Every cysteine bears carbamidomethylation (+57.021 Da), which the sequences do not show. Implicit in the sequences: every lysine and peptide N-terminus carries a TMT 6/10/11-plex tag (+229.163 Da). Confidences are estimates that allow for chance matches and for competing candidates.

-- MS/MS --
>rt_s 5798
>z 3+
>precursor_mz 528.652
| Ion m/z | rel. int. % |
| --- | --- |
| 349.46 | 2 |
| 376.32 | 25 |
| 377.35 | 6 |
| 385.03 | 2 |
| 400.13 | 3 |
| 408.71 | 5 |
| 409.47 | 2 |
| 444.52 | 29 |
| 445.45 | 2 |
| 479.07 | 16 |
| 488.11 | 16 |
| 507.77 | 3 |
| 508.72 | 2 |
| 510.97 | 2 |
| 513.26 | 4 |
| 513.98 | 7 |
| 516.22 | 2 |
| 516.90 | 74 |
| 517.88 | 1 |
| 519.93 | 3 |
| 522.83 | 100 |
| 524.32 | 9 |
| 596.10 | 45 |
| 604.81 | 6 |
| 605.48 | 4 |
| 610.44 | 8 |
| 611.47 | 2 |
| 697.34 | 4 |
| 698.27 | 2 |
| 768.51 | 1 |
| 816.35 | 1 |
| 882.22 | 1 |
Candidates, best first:
- AITSTLASSFK, probability 90%
Monoisotopic mass: 1582.9336 Da | Backbone bonds with an ion: 4 of 10 | Organism: Mus musculus | Precursor neutral mass: 1582.934 Da | Stretches of unproven order: A1-L6, S9-F10
Matched peaks: 376.32 y1 | 610.44 y3 | 697.34 y4 | 349.46 y4++ | 768.51 y5 | 408.71 b6++ | 444.52 b7++ | 488.11 b8++ | 604.81 b10++ | 479.07 b8-H2O++ | 596.10 b10-H2O++ | 522.83 parent-H2O+++ | 377.35 y1 isotope | 611.47 y3 isotope | 698.27 y4 isotope

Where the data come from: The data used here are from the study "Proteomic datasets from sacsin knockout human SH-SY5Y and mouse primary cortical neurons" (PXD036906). Organism: Mus musculus. Proteins were proteolysed with trypsin. Which fragmentation method? CID. MS2 resolution: low (0.5 m/z tolerance).